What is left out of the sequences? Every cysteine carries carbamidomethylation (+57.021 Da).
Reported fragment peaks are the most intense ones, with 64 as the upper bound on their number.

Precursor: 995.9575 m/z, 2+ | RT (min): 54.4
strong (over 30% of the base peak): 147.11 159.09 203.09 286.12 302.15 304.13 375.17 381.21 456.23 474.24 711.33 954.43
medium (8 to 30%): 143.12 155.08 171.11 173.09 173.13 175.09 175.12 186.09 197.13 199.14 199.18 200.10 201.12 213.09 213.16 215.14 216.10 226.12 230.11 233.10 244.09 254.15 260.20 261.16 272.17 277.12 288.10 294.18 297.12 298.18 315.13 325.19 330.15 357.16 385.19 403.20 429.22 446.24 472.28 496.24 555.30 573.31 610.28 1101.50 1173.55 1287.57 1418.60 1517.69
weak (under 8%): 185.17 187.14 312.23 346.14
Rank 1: ATMAVVMDAFGWTNDSFK [0.99]
PTMs: none | Calculated monoisotopic mass: 1989.8965 Da | Cleavages seen: 14 of 17 | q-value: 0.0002 | Neutral mass: 1989.900 Da | Residues the ladder does not order: A1-T2, D8-A9, G11-W12
Annotated peaks:
147.11 y(1)+
294.18 y(2)+
381.21 y(3)+
496.24 y(4)+
610.28 y(5)+
711.33 y(6)+
954.43 y(8)+
1101.50 y(9)+
1287.57 y(11)+
1418.60 y(12)+
173.09 b(2)+
304.13 b(3)+
375.17 b(4)+
474.24 b(5)+
573.31 b(6)+
155.08 b(2)-H2O+
286.12 b(3)-H2O+
357.16 b(4)-H2O+
456.23 b(5)-H2O+
555.30 b(6)-H2O+
446.24 a(5)+
143.12 internal-AV-CO
171.11 internal-AV
175.09 internal-MA-CO
199.14 internal-VV
203.09 internal-MA
216.10 internal-TN
233.10 internal-TM
302.15 internal-MAV
346.14 internal-VMD
403.20 internal-TMAV
159.09 immonium W

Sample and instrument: Source species: Vibrio anguillarum. Proteins were cut into peptides with trypsin. Mass spectrometer Q Exactive, fragmentation HCD.